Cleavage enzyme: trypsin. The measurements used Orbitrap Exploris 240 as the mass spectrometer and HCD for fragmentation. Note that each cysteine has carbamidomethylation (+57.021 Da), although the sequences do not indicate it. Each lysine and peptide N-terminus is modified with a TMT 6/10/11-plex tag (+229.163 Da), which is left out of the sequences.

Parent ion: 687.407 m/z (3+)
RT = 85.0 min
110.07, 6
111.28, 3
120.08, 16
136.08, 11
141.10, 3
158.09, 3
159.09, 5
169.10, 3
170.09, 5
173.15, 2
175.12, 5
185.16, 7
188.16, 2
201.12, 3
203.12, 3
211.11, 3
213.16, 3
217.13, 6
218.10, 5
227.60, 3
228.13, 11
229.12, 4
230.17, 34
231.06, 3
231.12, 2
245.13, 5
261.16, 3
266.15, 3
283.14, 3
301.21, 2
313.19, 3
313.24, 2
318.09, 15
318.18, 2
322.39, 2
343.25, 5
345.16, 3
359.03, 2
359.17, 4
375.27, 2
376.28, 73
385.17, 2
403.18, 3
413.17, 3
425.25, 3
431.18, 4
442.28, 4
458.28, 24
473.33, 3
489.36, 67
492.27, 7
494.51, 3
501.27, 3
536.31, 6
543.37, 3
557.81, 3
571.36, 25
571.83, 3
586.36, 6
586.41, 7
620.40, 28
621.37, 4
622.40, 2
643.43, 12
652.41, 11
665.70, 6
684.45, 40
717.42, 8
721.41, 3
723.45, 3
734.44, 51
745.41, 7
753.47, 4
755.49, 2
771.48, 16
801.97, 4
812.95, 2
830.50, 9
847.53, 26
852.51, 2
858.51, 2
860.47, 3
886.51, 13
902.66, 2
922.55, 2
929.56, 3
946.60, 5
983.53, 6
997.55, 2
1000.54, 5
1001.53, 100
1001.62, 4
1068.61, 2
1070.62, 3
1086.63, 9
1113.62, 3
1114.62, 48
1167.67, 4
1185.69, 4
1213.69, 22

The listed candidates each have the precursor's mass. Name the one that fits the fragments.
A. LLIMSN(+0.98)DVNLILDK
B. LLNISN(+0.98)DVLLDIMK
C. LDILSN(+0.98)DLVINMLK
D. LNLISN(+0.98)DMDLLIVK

C, LDILSN(+0.98)DLVINMLK. Compare the matched b and y ions: 2 for A, 4 for B, 16 for C and 3 for D.

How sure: 0.99
Peak identities: 185.16 int LV-CO | 201.12 int LS | 213.16 int LV | 228.13 int IN | 229.12 int DI | 230.17 whole tag | 231.06 int N(+0.98)D | 318.09 int SN(+0.98)D | 343.25 b1 | 359.17 int INM | 376.28 y1 | 431.18 int LSN(+0.98)D | 458.28 b2 | 489.36 y2 | 543.37 a3 | 571.36 b3 | 620.40 y3 | 684.45 b4 | 717.42 y4-NH3 | 734.44 y4 | 753.47 b5-H2O | 771.48 b5 | 801.97 y12++ | 830.50 y5-NH3 | 847.53 y5 | 886.51 b6 | 929.56 y6-NH3 | 946.60 y6 | 983.53 b7-H2O | 1001.53 b7 | 1086.63 a8 | 1114.62 b8 | 1185.69 a9 | 1213.69 b9